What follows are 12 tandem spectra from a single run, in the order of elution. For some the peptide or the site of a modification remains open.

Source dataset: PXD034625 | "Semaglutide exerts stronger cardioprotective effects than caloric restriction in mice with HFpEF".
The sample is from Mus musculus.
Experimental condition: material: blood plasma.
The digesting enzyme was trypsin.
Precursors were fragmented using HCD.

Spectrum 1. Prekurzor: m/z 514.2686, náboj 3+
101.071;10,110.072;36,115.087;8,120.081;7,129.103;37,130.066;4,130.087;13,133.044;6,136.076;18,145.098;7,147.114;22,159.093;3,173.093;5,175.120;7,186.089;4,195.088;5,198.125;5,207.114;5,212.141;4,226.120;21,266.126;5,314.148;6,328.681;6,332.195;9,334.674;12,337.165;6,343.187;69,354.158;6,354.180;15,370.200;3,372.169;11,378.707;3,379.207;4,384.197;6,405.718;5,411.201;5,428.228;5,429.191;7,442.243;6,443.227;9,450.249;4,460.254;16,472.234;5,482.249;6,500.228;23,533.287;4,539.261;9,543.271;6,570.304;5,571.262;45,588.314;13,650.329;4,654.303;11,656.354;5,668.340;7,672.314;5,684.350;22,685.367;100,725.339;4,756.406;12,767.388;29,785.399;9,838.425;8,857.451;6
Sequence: SFHGAALTAPQQGQK (0.99)
Elemental formula: C67H105N21O21; Bond coverage: 11 of 14; Species: Mus musculus; Observed mass: 1539.784 Da
Labelled peaks:
147.114,y1
332.195,y3
460.254,y4
588.314,y5
685.367,y6
343.187,y6²⁺
756.406,y7
378.707,y7²⁺
857.451,y8
372.169,b3
429.191,b4
500.228,b5
571.262,b6
684.350,b7
785.399,b8
129.103,y1-H2O
130.087,y1-NH3
442.243,y4-H2O
443.227,y4-NH3
668.340,y6-NH3
334.674,y6-NH3²⁺
354.158,b3-H2O
767.388,b8-H2O
384.197,b8-H2O²⁺
838.425,b9-H2O
207.114,a2
472.234,a5
543.271,a6
656.354,a7
145.098,internal-TA-CO
173.093,internal-TA
186.089,internal-QG
195.088,internal-HG
198.125,internal-PQ-CO
226.120,internal-PQ
266.126,internal-HGA
314.148,internal-QQG
337.165,internal-HGAA
354.180,internal-PQQ
411.201,internal-PQQG
539.261,internal-PQQGQ
101.071,imm Q
110.072,imm H
120.081,imm F

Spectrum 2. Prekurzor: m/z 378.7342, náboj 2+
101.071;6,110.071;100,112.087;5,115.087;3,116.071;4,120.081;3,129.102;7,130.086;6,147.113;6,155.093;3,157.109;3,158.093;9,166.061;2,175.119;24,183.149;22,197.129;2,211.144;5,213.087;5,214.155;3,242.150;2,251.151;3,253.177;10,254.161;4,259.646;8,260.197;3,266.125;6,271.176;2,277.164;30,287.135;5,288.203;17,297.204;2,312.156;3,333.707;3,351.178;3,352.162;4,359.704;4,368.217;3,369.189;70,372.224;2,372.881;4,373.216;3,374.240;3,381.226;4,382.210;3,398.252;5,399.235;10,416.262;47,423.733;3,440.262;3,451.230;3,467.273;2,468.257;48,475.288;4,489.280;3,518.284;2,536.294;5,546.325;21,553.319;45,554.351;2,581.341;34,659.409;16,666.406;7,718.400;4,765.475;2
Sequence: PLATNLK (0.90)
Elemental formula: C34H61N9O10; Bond coverage: 6 of 6; Species: Mus musculus; Observed mass: 755.454 Da
Labelled peaks:
147.113,y1
260.197,y2
374.240,y3
475.288,y4
546.325,y5
659.409,y6
211.144,b2
129.102,y1-H2O
130.086,y1-NH3
183.149,a2

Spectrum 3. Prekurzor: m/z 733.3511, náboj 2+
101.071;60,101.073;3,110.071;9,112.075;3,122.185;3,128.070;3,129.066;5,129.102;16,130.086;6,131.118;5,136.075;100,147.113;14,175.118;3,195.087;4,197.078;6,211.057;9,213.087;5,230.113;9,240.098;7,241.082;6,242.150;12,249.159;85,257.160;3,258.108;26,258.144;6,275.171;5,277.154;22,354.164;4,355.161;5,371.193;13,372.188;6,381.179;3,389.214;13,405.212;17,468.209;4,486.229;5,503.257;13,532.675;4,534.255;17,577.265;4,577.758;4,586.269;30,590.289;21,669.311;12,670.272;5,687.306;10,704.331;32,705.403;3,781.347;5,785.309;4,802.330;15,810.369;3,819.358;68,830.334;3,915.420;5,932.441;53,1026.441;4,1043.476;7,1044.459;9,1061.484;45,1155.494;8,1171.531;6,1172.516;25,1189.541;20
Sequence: YLQEIDNSNNQK (0.75); alternatively anything else (0.25)
Observed mass: 1464.688 Da
Labelled peaks:
147.113,y1
275.171,y2
389.214,y3
503.257,y4
590.289,y5
704.331,y6
819.358,y7
932.441,y8
1061.484,y9
1189.541,y10
277.154,b2
405.212,b3
534.255,b4
129.102,y1-H2O
130.086,y1-NH3
257.160,y2-H2O
258.144,y2-NH3
372.188,y3-NH3
486.229,y4-NH3
687.306,y6-NH3
802.330,y7-NH3
915.420,y8-NH3
1043.476,y9-H2O
1044.459,y9-NH3
1171.531,y10-H2O
1172.516,y10-NH3
586.269,y10-H2O²⁺
249.159,a2
230.113,internal-QE-CO
240.098,internal-QE-H2O
242.150,internal-LQ
258.108,internal-QE
371.193,internal-LQE
101.071,imm Q
136.075,imm Y

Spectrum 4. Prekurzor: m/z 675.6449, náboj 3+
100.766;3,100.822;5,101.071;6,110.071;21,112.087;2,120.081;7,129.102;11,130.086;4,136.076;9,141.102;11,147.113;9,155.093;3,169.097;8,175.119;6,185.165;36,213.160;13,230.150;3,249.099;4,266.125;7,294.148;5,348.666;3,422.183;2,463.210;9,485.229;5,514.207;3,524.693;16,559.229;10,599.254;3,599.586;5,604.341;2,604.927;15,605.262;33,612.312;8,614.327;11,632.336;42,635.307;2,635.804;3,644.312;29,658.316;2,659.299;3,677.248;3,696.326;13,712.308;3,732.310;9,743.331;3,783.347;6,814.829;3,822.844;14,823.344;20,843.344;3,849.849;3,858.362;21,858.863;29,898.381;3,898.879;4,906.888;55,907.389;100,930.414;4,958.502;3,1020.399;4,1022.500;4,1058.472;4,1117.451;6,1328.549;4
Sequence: VLPAC[+57.0215]RPNPC[+57.0215]QN[-17.0265]GGVC[+57.0215]SR (0.65); alternatively VLPAC[+57.0215]RPNPC[+57.0215]Q[-17.0265]NGGVC[+57.0215]SR (0.05); alternatively anything else (0.30)
These differ only in where the modification sits.
Observed mass: 2023.913 Da
Labelled peaks, assuming the first:
175.119,y1
422.183,y3
732.310,y7
1020.399,y9
1117.451,y10
559.229,y10²⁺
1328.549,y12
822.844,y14²⁺
858.362,y15²⁺
906.888,y16²⁺
604.927,y16³⁺
213.160,b2
843.344,y8-NH3
849.849,y15-NH3²⁺
898.381,y16-NH3²⁺
185.165,a2
485.229,internal-PAC[+57.0215]R
696.326,internal-PAC[+57.0215]RPN
101.071,imm Q
112.087,imm R-NH3
823.344,y14²⁺ iso1
858.863,y15²⁺ iso1
898.879,y16-NH3²⁺ iso1
907.389,y16²⁺ iso1

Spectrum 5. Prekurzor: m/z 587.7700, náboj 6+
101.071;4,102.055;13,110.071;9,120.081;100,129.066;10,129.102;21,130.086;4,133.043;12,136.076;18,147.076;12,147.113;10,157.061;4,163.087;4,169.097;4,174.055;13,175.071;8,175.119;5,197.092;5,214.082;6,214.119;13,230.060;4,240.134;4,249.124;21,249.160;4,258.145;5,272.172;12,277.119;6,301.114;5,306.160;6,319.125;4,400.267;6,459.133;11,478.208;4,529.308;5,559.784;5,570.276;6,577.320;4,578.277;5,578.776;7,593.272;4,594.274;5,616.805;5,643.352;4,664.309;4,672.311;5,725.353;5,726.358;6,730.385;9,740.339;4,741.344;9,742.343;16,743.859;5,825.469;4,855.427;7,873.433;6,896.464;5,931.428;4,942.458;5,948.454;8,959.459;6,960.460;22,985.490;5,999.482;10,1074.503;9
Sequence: FEC[+57.0215]NSGFKIEGHKEIHC[+57.0215]SENGLW[+31.9898]SNEKPR (0.40); alternatively anything else (0.60)
Observed mass: 3520.576 Da
Labelled peaks:
175.119,y1
272.172,y2
400.267,y3
529.308,y4
643.352,y5
730.385,y6
948.454,y7
559.784,y9²⁺
616.805,y10²⁺
277.119,b2
249.124,a2
301.114,internal-ENG
102.055,imm E
110.071,imm H
120.081,imm F
133.043,imm C(cam)

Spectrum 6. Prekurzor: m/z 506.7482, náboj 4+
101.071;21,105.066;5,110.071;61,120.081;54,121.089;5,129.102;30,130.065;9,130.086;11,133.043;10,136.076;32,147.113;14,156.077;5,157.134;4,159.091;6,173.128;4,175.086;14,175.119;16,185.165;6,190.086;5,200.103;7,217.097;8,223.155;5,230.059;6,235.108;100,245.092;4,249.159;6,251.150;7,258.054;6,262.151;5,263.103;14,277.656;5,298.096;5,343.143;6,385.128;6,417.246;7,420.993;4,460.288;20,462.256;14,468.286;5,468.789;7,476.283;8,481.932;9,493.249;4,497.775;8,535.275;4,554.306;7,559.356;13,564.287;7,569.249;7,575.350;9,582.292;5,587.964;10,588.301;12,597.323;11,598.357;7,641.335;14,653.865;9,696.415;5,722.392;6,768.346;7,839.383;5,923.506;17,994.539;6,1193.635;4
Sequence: DFASC[+57.0215]HLAQAP[+15.9949]NHVVVSR (0.70); alternatively DFASC[+57.0215]HLAQAPNH[+15.9949]VVVSR (0.05); alternatively anything else (0.25)
These differ only in where the modification sits.
Observed mass: 2022.964 Da
Labelled peaks, assuming the first:
175.119,y1
262.151,y2
460.288,y4
559.356,y5
696.415,y6
923.506,y8
462.256,y8²⁺
994.539,y9
497.775,y9²⁺
1193.635,y11
597.323,y11²⁺
653.865,y12²⁺
722.392,y13²⁺
481.932,y13³⁺
535.275,y14³⁺
564.287,y15³⁺
587.964,y16³⁺
263.103,b2
245.092,b2-H2O
235.108,a2
200.103,internal-AQ
223.155,internal-HL-CO
251.150,internal-HL
298.096,internal-C[+57.0215]H
385.128,internal-SC[+57.0215]H
101.071,imm Q
110.071,imm H
120.081,imm F
133.043,imm C(cam)
588.301,y16³⁺ iso1

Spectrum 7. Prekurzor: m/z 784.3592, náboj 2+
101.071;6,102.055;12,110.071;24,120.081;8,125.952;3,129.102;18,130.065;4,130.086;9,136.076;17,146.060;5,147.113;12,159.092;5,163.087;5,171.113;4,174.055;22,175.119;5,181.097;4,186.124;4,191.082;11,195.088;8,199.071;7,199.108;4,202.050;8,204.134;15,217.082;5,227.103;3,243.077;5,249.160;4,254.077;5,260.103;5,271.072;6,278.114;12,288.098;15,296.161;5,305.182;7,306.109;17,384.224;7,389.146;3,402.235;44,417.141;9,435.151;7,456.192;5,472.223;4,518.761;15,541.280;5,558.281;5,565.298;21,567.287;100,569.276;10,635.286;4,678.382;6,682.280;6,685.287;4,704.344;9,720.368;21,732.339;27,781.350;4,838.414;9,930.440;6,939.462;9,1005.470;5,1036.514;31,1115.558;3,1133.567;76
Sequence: W[+31.9898]SEPPTC[+57.0215]IYPTGK (0.90)
Elemental formula: C70H102N16O23S; Bond coverage: 11 of 12; Species: Mus musculus; Observed mass: 1566.704 Da
Labelled peaks:
147.113,y1
204.134,y2
305.182,y3
402.235,y4
565.298,y5
678.382,y6
838.414,y7
939.462,y8
1036.514,y9
518.761,y9²⁺
1133.567,y10
567.287,y10²⁺
306.109,b2
435.151,b3
129.102,y1-H2O
130.086,y1-NH3
186.124,y2-H2O
384.224,y4-H2O
1115.558,y10-H2O
558.281,y10-H2O²⁺
288.098,b2-H2O
417.141,b3-H2O
191.082,a1
278.114,a2
171.113,internal-PT-CO
181.097,internal-PT-H2O
199.071,internal-SE-H2O
199.108,internal-PT
217.082,internal-SE
227.103,internal-EP
296.161,internal-PPT
456.192,internal-PPTC[+57.0215]
472.223,internal-PTC[+57.0215]I
569.276,internal-PPTC[+57.0215]I
635.286,internal-PTC[+57.0215]IY
732.339,internal-PPTC[+57.0215]IY
102.055,imm E
136.076,imm Y
159.092,imm W

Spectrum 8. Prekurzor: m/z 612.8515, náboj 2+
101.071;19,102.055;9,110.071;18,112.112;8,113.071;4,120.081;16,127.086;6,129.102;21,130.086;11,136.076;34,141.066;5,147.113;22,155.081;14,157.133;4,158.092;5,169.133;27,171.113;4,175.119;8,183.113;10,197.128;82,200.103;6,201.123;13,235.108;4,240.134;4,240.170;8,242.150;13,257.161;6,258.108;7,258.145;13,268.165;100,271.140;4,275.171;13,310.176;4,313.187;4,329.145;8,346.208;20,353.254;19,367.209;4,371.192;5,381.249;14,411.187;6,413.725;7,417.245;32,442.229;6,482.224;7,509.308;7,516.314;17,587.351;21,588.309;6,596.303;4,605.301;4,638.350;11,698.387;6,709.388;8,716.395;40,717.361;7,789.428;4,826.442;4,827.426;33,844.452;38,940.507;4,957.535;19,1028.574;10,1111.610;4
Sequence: [+26.0157]-LGALQEAVAAQK (0.85); alternatively anything else (0.15)
Bond coverage: 10 of 11; Species: Mus musculus; Observed mass: 1223.688 Da
Labelled peaks:
147.113,y1
275.171,y2
346.208,y3
417.245,y4
516.314,y5
587.351,y6
716.395,y7
844.452,y8
957.535,y9
1028.574,y10
197.128,b2
268.165,b3
381.249,b4
509.308,b5
638.350,b6
709.388,b7
129.102,y1-H2O
130.086,y1-NH3
257.161,y2-H2O
258.145,y2-NH3
698.387,y7-H2O
826.442,y8-H2O
827.426,y8-NH3
413.725,y8-H2O²⁺
940.507,y9-NH3
112.112,a1
169.133,a2
240.170,a3
353.254,a4
171.113,internal-AV
200.103,internal-AQ
242.150,internal-LQ
258.108,internal-QE
271.140,internal-AAQ
313.187,internal-ALQ
329.145,internal-QEA
371.192,internal-LQE
442.229,internal-ALQE
101.071,imm Q
102.055,imm E

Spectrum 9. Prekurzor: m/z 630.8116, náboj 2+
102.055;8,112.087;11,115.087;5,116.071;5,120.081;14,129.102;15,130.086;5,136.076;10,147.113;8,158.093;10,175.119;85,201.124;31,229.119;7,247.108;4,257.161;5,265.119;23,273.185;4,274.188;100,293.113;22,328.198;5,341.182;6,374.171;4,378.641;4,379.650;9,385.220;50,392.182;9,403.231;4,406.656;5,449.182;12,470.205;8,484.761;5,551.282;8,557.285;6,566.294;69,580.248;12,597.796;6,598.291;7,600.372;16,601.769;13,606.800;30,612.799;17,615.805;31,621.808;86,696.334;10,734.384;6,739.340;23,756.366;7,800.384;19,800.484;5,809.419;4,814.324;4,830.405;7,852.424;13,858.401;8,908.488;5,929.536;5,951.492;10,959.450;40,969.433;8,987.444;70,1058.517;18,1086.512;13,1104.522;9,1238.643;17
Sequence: no peptide assigned
Observed mass: 1259.609 Da

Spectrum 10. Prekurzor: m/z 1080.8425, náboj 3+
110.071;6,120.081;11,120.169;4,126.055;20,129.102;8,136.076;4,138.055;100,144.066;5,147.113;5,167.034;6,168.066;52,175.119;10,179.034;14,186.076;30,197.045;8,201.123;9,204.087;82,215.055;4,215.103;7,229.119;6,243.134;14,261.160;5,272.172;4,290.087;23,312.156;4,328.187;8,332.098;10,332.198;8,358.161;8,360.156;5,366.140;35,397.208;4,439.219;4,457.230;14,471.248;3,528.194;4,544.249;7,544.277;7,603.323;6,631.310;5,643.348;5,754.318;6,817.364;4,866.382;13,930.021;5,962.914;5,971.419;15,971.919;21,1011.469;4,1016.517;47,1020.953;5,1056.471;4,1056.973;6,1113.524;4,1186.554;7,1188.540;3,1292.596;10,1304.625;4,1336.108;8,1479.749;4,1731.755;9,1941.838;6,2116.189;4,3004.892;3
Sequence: VDLEISPDFLAVPVGGHENSHC[+57.0215]IC[+47.9847]GNERK (0.40); alternatively anything else (0.60)
Observed mass: 3239.506 Da
Labelled peaks:
147.113,y1
603.323,y5
754.318,y6
1941.838,y17
971.419,y17²⁺
1020.953,y18²⁺
1056.471,y19²⁺
1186.554,y21²⁺
1292.596,y23²⁺
1336.108,y24²⁺
215.103,b2
328.187,b3
457.230,b4
129.102,y1-H2O
962.914,y17-NH3²⁺
439.219,b4-H2O
110.071,imm H
120.081,imm F
971.919,y17²⁺ iso1
1056.973,y19²⁺ iso1

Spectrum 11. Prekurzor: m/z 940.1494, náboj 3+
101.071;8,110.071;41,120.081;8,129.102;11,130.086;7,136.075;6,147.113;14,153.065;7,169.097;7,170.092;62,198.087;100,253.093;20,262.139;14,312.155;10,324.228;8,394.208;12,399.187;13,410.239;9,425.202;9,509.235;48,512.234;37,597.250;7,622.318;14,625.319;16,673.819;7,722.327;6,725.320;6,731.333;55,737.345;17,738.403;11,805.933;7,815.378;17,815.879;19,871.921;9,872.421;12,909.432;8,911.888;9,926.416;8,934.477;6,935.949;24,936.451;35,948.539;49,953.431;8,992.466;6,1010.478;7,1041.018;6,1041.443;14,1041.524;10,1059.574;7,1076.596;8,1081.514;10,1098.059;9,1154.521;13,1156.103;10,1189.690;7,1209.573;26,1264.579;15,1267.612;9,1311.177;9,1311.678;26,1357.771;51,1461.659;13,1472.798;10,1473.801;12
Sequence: QS[-18.0106]PVDIDTATAQHDPALQPLLISYDK (0.25); alternatively QSPVDID[-18.0106]TATAQHDPALQPLLISYDK (0.15); alternatively QSPVDIDTAT[-18.0106]AQHDPALQPLLISYDK (0.15); alternatively QSPVD[-18.0106]IDTATAQHDPALQPLLISYDK (0.15); alternatively anything else (0.30)
These differ only in where the modification sits.
Observed mass: 2817.426 Da
Labelled peaks, assuming the first:
147.113,y1
262.139,y2
425.202,y3
512.234,y4
625.319,y5
738.403,y6
948.539,y8
1076.596,y9
1189.690,y10
1357.771,y12
1472.798,y13
1311.177,y24²⁺
198.087,b2
394.208,b4
509.235,b5
622.318,b6
737.345,b7
909.432,b9
1010.478,b10
1081.514,b11
1209.573,b12
673.819,b13²⁺
1461.659,b14
731.333,b14²⁺
815.378,b16²⁺
871.921,b17²⁺
935.949,b18²⁺
1041.018,b20²⁺
129.102,y1-H2O
130.086,y1-NH3
1059.574,y9-NH3
992.466,b10-H2O
722.327,b14-H2O²⁺
101.071,a1
170.092,a2
934.477,p-NH3³⁺
169.097,internal-PA
253.093,internal-HD
312.155,internal-PVD
324.228,internal-PLL
410.239,internal-PALQ
110.071,imm H
136.075,imm Y
815.879,b16²⁺ iso1
872.421,b17²⁺ iso1
936.451,b18²⁺ iso1
1041.524,b20²⁺ iso1
1311.678,y24²⁺ iso1
1473.801,y13 iso1

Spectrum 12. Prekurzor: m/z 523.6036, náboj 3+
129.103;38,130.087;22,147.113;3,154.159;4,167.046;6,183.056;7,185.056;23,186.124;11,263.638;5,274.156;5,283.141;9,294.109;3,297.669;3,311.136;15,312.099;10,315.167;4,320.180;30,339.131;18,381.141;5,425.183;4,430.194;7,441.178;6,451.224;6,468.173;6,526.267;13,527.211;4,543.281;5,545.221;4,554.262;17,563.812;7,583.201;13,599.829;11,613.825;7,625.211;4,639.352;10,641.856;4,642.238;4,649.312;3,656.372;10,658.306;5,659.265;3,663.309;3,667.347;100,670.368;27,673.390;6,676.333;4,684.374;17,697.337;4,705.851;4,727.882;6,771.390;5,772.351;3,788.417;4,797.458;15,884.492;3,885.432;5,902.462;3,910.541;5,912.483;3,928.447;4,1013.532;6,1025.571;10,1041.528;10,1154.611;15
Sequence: unknown
Observed mass: 1567.789 Da